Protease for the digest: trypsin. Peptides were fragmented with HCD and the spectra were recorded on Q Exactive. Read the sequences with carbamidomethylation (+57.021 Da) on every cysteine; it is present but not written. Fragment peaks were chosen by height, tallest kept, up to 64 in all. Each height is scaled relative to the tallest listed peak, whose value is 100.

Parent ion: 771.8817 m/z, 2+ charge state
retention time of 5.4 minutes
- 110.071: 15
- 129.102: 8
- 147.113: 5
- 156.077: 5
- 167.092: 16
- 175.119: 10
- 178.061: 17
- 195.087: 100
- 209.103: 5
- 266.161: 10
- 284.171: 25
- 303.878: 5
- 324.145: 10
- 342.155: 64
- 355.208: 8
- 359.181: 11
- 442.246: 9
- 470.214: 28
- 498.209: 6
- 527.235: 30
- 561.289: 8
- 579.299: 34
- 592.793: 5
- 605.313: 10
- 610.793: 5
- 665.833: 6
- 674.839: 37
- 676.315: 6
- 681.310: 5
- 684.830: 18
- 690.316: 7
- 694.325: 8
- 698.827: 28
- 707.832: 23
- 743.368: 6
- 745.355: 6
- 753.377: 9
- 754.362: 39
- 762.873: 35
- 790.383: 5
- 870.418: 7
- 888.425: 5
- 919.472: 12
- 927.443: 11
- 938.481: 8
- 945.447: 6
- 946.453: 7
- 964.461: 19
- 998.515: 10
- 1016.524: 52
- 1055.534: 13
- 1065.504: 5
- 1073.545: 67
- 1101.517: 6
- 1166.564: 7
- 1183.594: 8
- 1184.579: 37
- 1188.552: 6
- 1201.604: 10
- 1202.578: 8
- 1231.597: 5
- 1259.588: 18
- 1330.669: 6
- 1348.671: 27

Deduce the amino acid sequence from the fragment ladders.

Neutral precursor mass: 1541.749 Da, from m/z 771.8817 at charge 2+.

Series: y; read from: C-terminus; start: water plus a proton (19.018):
y1 147.113: +128.095 = K
y2 284.171: +137.058 = H
y3 355.208: +71.037 = A
y5 579.299: +224.091 = a gap consistent with H + S
y6 694.325: +115.026 = D
y8 919.472: +225.147 = a gap consistent with K + P
y9 1016.524: +97.052 = P
y10 1073.545: +57.021 = G
y11 1201.604: +128.059 = Q
y12 1348.671: +147.067 = F
End of the y ladder to MH+: 194.09 = a gap consistent with G + H

b ions: N-terminus first, starting mass one proton (1.007):
b2 195.087: +194.080 = a gap consistent with G + H
b3 342.155: +147.068 = F
b4 470.214: +128.059 = Q
b5 527.235: +57.021 = G
b 964.461: +437.226 = a gap of unknown composition
b 1101.517: +137.056 = H
b 1188.552: +87.035 = S
b 1259.588: +71.036 = A
From the final b ion to the whole peptide (MH+ minus water): 265.16 = a gap consistent with H + K

Partial sequence: [gap 194.080]FQGP[gap 225.147]DHSAHK.

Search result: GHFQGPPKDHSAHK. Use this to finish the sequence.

The gap of 194.080 is GH, calculated 194.080.
The gap of 225.147 is PK, calculated 225.148.
Peptide mass: 1541.749 Da (calculated).

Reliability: 99%
Labelled peaks:
147.11: y1
284.17: y2
355.21: y3
579.30: y5
694.33: y6
919.47: y8
1016.52: y9
1073.55: y10
1201.60: y11
1348.67: y12
674.84: y12++
743.37: y13++
195.09: b2
342.16: b3
470.21: b4
527.24: b5
964.46: b9
1101.52: b10
1188.55: b11
1259.59: b12
698.83: b13++
129.10: y1-H2O
266.16: y2-H2O
561.29: y5-H2O
676.32: y6-H2O
998.52: y9-H2O
1055.53: y10-H2O
1183.59: y11-H2O
1184.58: y11-NH3
592.79: y11-NH3++
1330.67: y12-H2O
665.83: y12-H2O++
324.15: b3-H2O
946.45: b9-H2O
690.32: b13-NH3++
167.09: a2
1231.60: a12
762.87: precursor-H2O++
209.10: int. AH
110.07: immonium H